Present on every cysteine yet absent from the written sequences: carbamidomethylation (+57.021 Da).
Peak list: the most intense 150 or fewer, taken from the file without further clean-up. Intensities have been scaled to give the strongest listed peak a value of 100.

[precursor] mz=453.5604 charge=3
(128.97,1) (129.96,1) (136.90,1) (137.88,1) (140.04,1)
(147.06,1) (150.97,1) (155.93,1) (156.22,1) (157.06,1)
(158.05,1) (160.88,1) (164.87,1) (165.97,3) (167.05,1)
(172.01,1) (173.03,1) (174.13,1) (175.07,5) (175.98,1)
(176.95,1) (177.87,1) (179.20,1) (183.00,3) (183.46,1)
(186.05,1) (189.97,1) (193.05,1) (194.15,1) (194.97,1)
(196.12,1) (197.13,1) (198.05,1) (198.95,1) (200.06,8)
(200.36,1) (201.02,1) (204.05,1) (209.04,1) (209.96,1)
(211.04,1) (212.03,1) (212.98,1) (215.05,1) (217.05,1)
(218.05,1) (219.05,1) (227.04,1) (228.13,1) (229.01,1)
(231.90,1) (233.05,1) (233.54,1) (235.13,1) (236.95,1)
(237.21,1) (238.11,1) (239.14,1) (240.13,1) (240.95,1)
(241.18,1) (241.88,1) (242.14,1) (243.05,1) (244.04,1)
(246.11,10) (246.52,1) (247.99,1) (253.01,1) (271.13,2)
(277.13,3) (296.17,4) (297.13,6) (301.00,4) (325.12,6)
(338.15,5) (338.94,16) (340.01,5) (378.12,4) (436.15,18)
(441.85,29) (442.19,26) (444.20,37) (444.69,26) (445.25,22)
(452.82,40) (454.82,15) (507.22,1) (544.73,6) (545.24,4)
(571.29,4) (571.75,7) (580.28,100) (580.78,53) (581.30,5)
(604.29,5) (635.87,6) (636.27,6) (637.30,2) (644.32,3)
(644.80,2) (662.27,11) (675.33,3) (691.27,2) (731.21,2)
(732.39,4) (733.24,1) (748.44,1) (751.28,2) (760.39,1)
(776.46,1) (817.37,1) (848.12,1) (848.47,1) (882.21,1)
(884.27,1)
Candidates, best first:
- AQAREQAEEAQK (99%)
Mods: none; Elemental formula: C54H91N19O22; Calculated mass: 1357.6586 Da; Precursor error: +0.6 ppm; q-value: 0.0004; Protein match: Protein TolA (BAE27_07165, A0A1E7YMP1)
Ions assigned: 183.00: b(2)-NH3; 200.06: b(2); 338.15: y(6)++; 378.12: b(7)++; 544.73: y(9)++; 571.29: y(10)-H2O++; 580.28: y(10)++; 604.29: y(5); 644.32: y(11)++; 675.33: y(6)

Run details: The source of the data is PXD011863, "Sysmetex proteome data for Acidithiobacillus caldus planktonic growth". Sample species: Acidithiobacillus caldus. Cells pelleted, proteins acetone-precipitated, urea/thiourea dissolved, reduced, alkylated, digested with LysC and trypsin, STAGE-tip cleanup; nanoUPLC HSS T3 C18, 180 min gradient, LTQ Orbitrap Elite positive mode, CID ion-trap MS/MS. Protease: trypsin. What were the spectra measured on? LTQ Orbitrap Elite. Fragment tolerance: 0.5 m/z.